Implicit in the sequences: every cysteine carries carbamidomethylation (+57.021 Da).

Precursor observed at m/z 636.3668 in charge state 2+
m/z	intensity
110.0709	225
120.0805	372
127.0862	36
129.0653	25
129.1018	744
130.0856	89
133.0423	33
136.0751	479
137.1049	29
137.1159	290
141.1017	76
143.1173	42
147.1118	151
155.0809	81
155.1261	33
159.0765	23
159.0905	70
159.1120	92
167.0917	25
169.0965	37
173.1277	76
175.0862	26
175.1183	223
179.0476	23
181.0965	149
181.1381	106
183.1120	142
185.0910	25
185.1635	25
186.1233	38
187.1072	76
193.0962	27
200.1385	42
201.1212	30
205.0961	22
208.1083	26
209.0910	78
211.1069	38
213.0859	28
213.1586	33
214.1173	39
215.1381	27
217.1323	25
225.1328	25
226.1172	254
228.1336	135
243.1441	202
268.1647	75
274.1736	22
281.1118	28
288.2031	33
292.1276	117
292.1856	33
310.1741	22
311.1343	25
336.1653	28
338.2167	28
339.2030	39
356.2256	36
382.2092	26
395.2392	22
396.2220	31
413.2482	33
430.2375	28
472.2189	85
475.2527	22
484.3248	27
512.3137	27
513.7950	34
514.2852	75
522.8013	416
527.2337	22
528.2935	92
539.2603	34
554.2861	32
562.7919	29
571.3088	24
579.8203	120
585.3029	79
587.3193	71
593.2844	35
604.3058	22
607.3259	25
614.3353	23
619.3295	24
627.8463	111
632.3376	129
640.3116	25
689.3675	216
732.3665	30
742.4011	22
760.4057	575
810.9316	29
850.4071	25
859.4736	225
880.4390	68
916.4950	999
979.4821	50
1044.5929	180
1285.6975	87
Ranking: {"INKGVATNWLR": "very high, 99%"}
Modified residues: none | Formula: C57H94N18O15 | Backbone bonds with an ion: 8 of 10 | Precursor neutral mass: 1270.719 Da
Explained peaks: [(916.50, "y8"), (760.41, "y6"), (522.80, "y9++"), (859.47, "y7"), (175.12, "y1"), (689.37, "y5"), (1044.59, "y9"), (228.13, "b2"), (579.82, "y10++"), (627.85, "parent-NH3++"), (514.29, "y9-NH3++"), (159.09, "immonium W"), (200.14, "a2"), (339.20, "b3-NH3"), (211.11, "b2-NH3"), (356.23, "b3"), (513.80, "y9-H2O++"), (413.25, "b4"), (292.19, "b6++"), (288.20, "y2"), (396.22, "b4-NH3"), (430.24, "y7++"), (338.22, "b3-H2O"), (484.32, "a5"), (512.31, "b5"), (571.31, "y10-NH3++"), (742.40, "y6-H2O"), (395.24, "b4-H2O")]

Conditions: Sample species: Homo sapiens. Experimental condition: material: primary proximal tubular epithelial cells; method: SILAC spike-in (heavy reference), Q Exactive. Fragmentation was done with HCD.